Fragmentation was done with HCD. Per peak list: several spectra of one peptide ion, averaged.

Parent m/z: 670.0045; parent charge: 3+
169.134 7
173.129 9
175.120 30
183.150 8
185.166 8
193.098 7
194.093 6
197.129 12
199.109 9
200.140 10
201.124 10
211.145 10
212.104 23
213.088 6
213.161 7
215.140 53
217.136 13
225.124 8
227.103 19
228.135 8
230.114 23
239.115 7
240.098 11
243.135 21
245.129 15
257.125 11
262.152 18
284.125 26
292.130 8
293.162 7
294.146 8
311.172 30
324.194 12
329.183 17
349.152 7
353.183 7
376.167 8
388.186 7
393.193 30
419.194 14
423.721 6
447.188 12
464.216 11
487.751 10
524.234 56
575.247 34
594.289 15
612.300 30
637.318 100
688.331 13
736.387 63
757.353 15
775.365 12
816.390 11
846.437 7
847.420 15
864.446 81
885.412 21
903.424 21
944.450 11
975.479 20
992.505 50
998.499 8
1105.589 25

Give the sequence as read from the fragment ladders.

The precursor is at m/z 670.0045, its charge is 3+, and its neutral mass is 2006.992 Da.

Reading from the C-terminal end, the y series starts at water plus a proton (19.018):
y1 175.120: +156.102 = R
y2 262.152: +87.032 = S
y3 393.193: +131.041 = M
y4 524.234: +131.041 = M
y5 637.318: +113.084 = L/I
y6 736.387: +99.069 = V
y7 864.446: +128.059 = Q
y8 992.505: +128.059 = Q
y9 1105.589: +113.084 = L/I
From the final y ion to the full peptide (MH+): 902.41 = an open gap

The b series goes from the N-terminus, and its starting value is a proton (1.007):
b2 230.114: +229.107 = maybe Q + T; order not shown
b3 329.183: +99.069 = V
b? 612.300: +283.117 = maybe P + W; order not shown
b? 775.365: +163.065 = Y
b? 903.424: +128.059 = Q

That gives [gap 229.107]V[gap 283.117]YQLQQVLMMSR; these steps do not settle the rest. I and L are not distinguished.

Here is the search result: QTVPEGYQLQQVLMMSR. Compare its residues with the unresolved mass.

QT weighs 229.106, for the gap of 229.107.
PEG weighs 283.117, for the gap of 283.117.
Its calculated mass is 2006.992 Da, and the precursor gives 2006.992.

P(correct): 99%
Fragment matches: y1 175.12 | y2 262.15 | y3 393.19 | y4 524.23 | y5 637.32 | y6 736.39 | y7 864.45 | y8 992.51 | y9 1105.59 | b2 230.11 | b3 329.18 | b6 612.30 | b7 775.37 | b8 903.42 | y3-NH3 376.17 | y7-H2O 846.44 | y7-NH3 847.42 | y7-H2O 2+ 423.72 | y8-NH3 975.48 | y8-H2O 2+ 487.75 | b2-H2O 212.10 | b2-NH3 213.09 | b3-H2O 311.17 | b6-H2O 594.29 | b7-H2O 757.35 | b8-H2O 885.41 | b9-H2O 998.50 | internal-VP-CO 169.13 | internal-TV-CO 173.13 | internal-VL-CO 185.17 | internal-VP 197.13 | internal-PE-CO 199.11 | internal-QV-CO 200.14 | internal-TV 201.12 | internal-VL 213.16 | internal-LM-CO 217.14 | internal-PE 227.10 | internal-QV 228.14 | internal-LM 245.13 | internal-QQ 257.13 | internal-PEG 284.13 | internal-YQ 292.13 | internal-GYQ 349.15 | internal-PEGY 447.19 | internal-PEGYQ 575.25 | internal-PEGYQL 688.33